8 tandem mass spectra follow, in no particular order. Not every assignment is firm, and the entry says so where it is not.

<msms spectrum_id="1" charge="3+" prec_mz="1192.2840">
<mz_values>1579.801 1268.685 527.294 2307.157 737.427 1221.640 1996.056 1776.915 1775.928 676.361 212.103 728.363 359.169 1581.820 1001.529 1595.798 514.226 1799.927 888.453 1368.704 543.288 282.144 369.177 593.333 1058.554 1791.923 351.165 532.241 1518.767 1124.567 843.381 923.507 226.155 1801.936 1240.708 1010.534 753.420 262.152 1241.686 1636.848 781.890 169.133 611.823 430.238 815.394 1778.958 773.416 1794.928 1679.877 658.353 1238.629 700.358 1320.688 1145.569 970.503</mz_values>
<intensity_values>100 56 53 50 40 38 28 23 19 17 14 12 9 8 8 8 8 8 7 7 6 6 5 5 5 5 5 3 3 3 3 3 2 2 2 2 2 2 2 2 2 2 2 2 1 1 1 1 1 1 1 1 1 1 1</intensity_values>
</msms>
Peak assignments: PN internal at 212.103, b2 at 226.155, y2 at 262.152, P(+15.99)PA internal at 282.144, PNF internal at 359.169, P(+15.99)PAS internal at 369.177, y4 at 430.238, y5 at 527.294, P(+15.99)PASY internal at 532.241, PDLGPL internal at 593.333, b6-H2O at 658.353, b6 at 676.361, y7 at 737.427, b7 at 773.416, y14-NH3(2+) at 781.890, b8 at 888.453, y8 at 923.507, b9 at 1001.529, y9 at 1010.534, b10 at 1058.554, y10 at 1124.567, y21-NH3(2+) at 1145.569, y11 at 1221.640, b12 at 1268.685, y12 at 1368.704, y14 at 1579.801, b16 at 1636.848, y16 at 1775.928, b17 at 1799.927, b19 at 1996.056, y21 at 2307.157
Peptide call: KPTYSVPDLGPLP(+15.99)PASYPVPNFPNSWPLPPASR - very low; KPTYSVPDLGPLPP(+15.99)ASYPVPNFPNSWPLPPASR - very low
Positional isomers that this scan does not fully resolve.
Precursor neutral mass: 3573.830 Da

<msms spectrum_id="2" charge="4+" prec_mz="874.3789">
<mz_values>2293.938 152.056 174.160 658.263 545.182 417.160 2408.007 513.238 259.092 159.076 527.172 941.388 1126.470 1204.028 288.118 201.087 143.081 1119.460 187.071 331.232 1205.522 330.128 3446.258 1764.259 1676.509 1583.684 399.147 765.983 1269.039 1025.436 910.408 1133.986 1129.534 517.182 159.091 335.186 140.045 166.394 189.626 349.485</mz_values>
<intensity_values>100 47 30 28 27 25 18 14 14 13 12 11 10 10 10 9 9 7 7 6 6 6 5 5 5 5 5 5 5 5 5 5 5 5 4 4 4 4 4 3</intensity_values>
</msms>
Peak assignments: b2 at 143.081, TGE internal at 288.118, AEE internal at 330.128, TGEE internal at 417.160, y4 at 513.238, y7 at 910.408, y8 at 1025.436, y9 at 1126.470, y22(2+) at 1204.028, y14 at 1583.684, y21 at 2293.938
Peptide call: AATGEEISAEELGGADLHC(+57.02)GES(+27.99)GVTDYYAHNDK - very low
Precursor neutral mass: 3493.486 Da

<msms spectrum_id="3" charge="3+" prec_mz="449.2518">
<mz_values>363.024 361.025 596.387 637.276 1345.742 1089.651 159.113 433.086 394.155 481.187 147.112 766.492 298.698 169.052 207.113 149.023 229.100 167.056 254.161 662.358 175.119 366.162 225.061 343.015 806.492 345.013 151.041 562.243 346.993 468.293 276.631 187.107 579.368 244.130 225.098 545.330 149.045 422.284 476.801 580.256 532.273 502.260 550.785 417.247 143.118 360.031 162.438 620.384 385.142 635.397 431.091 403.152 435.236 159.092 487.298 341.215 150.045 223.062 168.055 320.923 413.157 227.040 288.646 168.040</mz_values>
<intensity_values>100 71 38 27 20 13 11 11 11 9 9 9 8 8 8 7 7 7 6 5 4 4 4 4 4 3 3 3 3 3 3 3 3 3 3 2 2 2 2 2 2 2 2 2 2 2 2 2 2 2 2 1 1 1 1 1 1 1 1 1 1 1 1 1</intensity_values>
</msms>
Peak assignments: y1 at 147.112, a2 at 229.100, SVG internal at 244.130, y5(2+) at 298.698, a3 at 366.162, b3 at 394.155, y9(2+) at 476.801, b4 at 481.187, b9(2+) at 502.260, y10(2+) at 545.330, b10(2+) at 550.785, b5-H2O at 562.243, b5 at 580.256, y5 at 596.387, b6 at 637.276, y7 at 766.492, y10 at 1089.651, precursor at 1345.742
Peptide call: C(+39.99)IHSVGLPRPVK - medium
Precursor neutral mass: 1344.734 Da

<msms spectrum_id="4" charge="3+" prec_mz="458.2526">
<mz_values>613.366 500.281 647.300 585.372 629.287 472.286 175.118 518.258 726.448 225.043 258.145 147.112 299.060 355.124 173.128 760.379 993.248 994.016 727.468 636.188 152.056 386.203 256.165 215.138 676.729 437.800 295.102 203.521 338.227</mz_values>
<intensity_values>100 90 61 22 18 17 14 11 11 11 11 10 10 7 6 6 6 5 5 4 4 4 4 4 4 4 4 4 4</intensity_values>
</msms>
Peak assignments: y1 at 147.112, y2-NH3 at 258.145, y3-NH3 at 386.203, a4 at 472.286, b4 at 500.281, y4 at 518.258, a5 at 585.372, b5 at 613.366, y5-H2O at 629.287, y5 at 647.300, b6 at 726.448, y6 at 760.379
Peptide call: TRLELLEN(+0.98)QQK - medium; TRLELLENQ(+0.98)QK - very low; TRLELLENQQ(+0.98)K - very low
Positional isomers that this scan does not fully resolve.
Precursor neutral mass: 1371.736 Da

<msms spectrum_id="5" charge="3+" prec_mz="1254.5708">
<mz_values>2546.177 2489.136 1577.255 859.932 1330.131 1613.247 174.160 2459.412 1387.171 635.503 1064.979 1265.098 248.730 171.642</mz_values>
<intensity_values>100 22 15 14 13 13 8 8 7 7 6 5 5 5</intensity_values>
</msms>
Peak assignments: y18-NH3(2+) at 1064.979, y22-NH3(2+) at 1265.098, y23(2+) at 1330.131, y21 at 2489.136, y22 at 2546.177
Peptide call: YDC(+57.02)VAC(+57.02)GYLLGPFVQQNDEEVRPTIC(+57.02)PSC(+57.02)QGK at M+1 - low
Precursor neutral mass: 3760.691 Da (M+1 peak)

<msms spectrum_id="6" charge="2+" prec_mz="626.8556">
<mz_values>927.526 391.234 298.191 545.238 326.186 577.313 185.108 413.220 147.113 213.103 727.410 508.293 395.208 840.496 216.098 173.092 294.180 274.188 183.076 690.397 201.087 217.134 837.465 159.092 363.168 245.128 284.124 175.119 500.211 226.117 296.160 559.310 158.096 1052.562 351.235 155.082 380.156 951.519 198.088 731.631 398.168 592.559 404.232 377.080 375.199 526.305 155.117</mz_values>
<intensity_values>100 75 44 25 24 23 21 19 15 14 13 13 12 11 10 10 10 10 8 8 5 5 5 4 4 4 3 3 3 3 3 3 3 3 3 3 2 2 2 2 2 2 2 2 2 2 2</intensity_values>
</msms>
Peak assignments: immonium W at 159.092, y1 at 175.119, PQ internal at 226.117, y2 at 274.188, a2 at 298.191, b2 at 326.186, b3-H2O at 395.208, b3 at 413.220, b4-H2O at 508.293, b4 at 526.305, y6 at 727.410, y7 at 840.496, y8 at 927.526
Peptide call: (+26.02)-LWSLVPQEVR - fairly high
Precursor error: -0.7 ppm; From protein: Large ribosomal subunit protein uL15 (rpl-27a, Q9BKU5); Residues: 78-87; Organism: Caenorhabditis elegans; Precursor neutral mass: 1251.697 Da; Stretches of unproven order: L1-W2, V5-E8

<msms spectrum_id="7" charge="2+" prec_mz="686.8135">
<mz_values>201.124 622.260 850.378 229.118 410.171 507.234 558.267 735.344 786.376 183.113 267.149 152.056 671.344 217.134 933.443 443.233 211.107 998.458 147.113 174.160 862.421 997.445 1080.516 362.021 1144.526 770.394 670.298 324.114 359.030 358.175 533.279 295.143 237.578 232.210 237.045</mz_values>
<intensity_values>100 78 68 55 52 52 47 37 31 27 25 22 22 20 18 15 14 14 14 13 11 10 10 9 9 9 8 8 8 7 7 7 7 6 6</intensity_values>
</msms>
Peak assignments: a2 at 201.124, b2-H2O at 211.107, b2 at 229.118, FF-CO internal at 267.149, FF internal at 295.143, b3-H2O at 358.175, FFD internal at 410.171, y4-CH4SO at 443.233, y4 at 507.234, y5-CH4SO at 558.267, y5 at 622.260, y6-CH4SO at 671.344, y6 at 735.344, y7-CH4SO at 786.376, y7 at 850.378, y8-CH4SO at 933.443, y8 at 997.445, y9-CH4SO at 1080.516, y9 at 1144.526
Peptide call: EVFFDLN(+0.98)GQM(+15.99)R - high
Precursor error: -0.3 ppm; From protein: Pyruvate carboxylase 1 (pyc-1, O17732); Residues: 1071-1081; Organism: Caenorhabditis elegans; Precursor neutral mass: 1371.612 Da; Stretches of unproven order: E1-V2, G8-R11

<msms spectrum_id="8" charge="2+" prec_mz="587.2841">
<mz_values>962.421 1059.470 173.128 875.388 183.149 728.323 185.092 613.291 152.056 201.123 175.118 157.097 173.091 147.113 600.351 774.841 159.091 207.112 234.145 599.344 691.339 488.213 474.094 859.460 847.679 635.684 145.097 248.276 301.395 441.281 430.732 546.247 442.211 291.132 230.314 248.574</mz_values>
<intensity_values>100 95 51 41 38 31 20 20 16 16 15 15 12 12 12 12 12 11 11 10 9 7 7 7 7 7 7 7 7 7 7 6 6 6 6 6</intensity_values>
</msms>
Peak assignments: PS-CO internal at 157.097, y1 at 175.118, a2 at 183.149, PS internal at 185.092, y5 at 613.291, y6 at 728.323, y7 at 875.388, y8 at 962.421, y9 at 1059.470
Peptide call: LPSFDSSTYR at M+1 - high
From protein: Glycosyltransferase family 92 protein (CELE_F39G3.2, O16275); Residues: 244-253; Organism: Caenorhabditis elegans; Precursor neutral mass: 1172.554 Da (M+1 peak); Stretches of unproven order: S6-Y9

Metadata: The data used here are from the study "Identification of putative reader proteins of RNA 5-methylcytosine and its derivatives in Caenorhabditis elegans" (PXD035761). The sample originates from Caenorhabditis elegans. The digesting enzyme was trypsin. The spectra were recorded on Q Exactive. Fragments with a clear isotope pattern were recalculated as singly charged ions.